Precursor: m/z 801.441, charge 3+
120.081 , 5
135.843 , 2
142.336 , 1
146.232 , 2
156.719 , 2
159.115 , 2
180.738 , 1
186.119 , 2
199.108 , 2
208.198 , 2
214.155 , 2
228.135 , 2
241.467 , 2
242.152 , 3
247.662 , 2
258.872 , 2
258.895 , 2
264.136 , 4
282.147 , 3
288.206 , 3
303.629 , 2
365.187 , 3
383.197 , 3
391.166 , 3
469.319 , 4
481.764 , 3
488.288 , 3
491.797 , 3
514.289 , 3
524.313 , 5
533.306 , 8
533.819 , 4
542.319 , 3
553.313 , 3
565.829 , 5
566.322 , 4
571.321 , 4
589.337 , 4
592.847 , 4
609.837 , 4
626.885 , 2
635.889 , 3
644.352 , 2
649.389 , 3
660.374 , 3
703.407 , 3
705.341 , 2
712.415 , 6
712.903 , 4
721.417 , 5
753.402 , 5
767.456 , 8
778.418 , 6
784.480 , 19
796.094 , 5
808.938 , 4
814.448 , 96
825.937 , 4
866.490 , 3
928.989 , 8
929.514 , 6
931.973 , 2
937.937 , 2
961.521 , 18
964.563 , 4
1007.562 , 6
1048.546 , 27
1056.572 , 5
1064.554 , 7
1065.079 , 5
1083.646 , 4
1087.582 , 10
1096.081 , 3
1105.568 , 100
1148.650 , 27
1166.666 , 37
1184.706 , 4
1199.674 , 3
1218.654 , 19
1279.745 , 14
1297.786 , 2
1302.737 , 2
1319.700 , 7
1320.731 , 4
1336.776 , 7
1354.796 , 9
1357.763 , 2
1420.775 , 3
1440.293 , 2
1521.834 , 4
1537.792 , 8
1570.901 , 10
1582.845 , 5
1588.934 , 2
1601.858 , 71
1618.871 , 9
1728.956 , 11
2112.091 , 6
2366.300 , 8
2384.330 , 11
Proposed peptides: none found

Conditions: The sample: organism: Paradiplonema papillatum; strain: ATCC 50162; material: cells; medium: ocean salt medium with 1% horse serum and 0.04% yeast extract; time: late exponential phase. Proteins were digested with trypsin. Instrument | LTQ Orbitrap Elite. Charge deconvolution was applied to those fragments whose charge was readable.